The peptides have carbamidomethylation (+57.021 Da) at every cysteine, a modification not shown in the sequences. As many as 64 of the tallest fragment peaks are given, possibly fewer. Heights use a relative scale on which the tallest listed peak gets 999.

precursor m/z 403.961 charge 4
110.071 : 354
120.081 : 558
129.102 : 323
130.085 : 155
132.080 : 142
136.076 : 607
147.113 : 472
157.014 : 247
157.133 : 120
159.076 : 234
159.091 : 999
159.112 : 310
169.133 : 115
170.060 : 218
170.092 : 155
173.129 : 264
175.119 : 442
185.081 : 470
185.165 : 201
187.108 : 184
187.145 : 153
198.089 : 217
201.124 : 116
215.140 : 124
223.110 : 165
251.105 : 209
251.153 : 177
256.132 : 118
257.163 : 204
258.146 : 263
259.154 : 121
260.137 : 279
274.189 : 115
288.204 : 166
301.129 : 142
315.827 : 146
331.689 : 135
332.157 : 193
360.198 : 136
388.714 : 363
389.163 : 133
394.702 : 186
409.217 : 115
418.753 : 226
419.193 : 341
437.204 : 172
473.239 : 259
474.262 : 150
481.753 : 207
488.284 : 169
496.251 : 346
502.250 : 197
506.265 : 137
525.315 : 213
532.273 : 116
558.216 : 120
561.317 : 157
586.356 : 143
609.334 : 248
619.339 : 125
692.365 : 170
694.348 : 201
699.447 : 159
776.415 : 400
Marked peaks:
110.071  immonium H
129.102  y1-H2O
130.085  y1-NH3
136.076  immonium Y
147.113  y1
159.091  immonium W
223.110  a2
251.105  b2
257.163  y2-H2O
258.146  y2-NH3
301.129  internal-WGG
331.689  y5²⁺
332.157  b3-H2O
360.198  y6²⁺
388.714  y7²⁺
419.193  b4-H2O
437.204  b4
473.239  y8-NH3²⁺
481.753  y8²⁺
525.315  y4
532.273  y9²⁺
776.415  y7
Assignment: YSVSITWGGHHIQK
Match confidence: 99%
Alternatives: none found
Modifications: none
Share of listed intensity explained: 43%
Cleavages seen: 9 of 13
Source protein: Filamin B (FLNB, E1BKX7)
Position in protein: 523-536
Organism: Bos taurus
Order not shown by the fragments: Y1-S2, V3-S4, H11-Q13

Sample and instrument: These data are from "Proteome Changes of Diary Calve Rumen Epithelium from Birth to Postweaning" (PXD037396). The sample material stems from Bos taurus. Sample details: strain: Holstein; material: rumen epithelium. The sample was digested using trypsin. Peptides were fragmented with HCD and the spectra were recorded on Q Exactive HF.